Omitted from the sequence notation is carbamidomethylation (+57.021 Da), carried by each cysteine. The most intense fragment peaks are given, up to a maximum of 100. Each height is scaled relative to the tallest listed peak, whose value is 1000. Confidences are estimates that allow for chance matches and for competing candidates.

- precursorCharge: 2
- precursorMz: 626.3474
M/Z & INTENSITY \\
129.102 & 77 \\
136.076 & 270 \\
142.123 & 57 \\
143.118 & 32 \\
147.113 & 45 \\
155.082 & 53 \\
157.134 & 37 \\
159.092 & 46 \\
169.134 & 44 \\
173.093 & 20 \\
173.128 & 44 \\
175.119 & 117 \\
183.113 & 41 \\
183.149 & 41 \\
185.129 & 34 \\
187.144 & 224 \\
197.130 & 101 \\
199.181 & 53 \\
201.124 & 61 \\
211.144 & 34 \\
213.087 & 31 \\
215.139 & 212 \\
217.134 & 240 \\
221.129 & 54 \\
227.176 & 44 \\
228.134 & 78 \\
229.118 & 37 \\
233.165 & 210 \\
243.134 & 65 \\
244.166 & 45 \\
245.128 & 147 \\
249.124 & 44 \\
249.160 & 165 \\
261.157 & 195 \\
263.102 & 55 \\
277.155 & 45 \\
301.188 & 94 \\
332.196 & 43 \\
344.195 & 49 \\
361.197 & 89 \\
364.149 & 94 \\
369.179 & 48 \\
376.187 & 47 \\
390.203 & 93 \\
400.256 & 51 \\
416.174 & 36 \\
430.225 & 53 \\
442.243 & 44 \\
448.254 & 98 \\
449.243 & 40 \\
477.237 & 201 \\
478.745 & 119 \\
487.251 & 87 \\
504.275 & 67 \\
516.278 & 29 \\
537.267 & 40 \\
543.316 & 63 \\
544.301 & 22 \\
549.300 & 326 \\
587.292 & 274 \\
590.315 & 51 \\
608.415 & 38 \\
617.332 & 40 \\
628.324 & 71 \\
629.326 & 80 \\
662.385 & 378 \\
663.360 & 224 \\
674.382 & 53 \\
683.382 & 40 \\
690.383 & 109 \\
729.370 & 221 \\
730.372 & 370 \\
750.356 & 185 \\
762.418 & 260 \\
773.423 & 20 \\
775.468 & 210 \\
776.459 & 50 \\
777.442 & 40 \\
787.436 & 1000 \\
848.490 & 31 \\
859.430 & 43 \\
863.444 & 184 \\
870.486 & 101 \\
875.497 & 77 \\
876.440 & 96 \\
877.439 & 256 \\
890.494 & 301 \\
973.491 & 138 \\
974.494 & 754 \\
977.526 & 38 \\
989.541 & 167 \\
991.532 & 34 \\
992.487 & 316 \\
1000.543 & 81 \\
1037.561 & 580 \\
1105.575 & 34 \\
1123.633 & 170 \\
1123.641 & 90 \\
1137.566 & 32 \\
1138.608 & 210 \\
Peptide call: ITFDILTSVSR, probability 90%
Modified residues: none; Molecular formula: C56H94N14O18; Error: -5.4 ppm; Matched intensity: 27%; Backbone bonds with an ion: 8 of 10; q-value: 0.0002; Source protein: Electron transfer flavoprotein-ubiquinone oxidoreductase (SMACR_03404, A0A8S8ZU41); Protein positions: 540-550; Neutral mass: 1250.680 Da; Stretches of unproven order: S8-S10
Ions assigned: 175.119 = y(1), 187.144 = a(2), 197.130 = b(2)-H2O, 215.139 = b(2), 245.128 = y(2)-NH3, 344.195 = b(3)-H2O, 364.149 = internal TFD, 376.187 = internal FDI, 448.254 = y(4), 449.243 = a(4), 477.237 = b(4), 549.300 = y(5), 590.315 = b(5), 662.385 = y(6), 775.468 = y(7), 890.494 = y(8), 1037.561 = y(9), 1138.608 = y(10)

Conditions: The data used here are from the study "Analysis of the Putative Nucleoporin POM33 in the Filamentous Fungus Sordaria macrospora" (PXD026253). The sample analysed here came from Sordaria macrospora. Sample details: material: mycelium; medium: biomalt maize medium (BMM), liquid; time: 3 days growth; extract: anti-TagRFP-T pulldown, in-gel tryptic digest. The proteins had been digested by trypsin. The peptides were measured on Q Exactive HF. These are deconvoluted peaks, so an ion of higher charge, the precursor included, can appear at its 1+ m/z.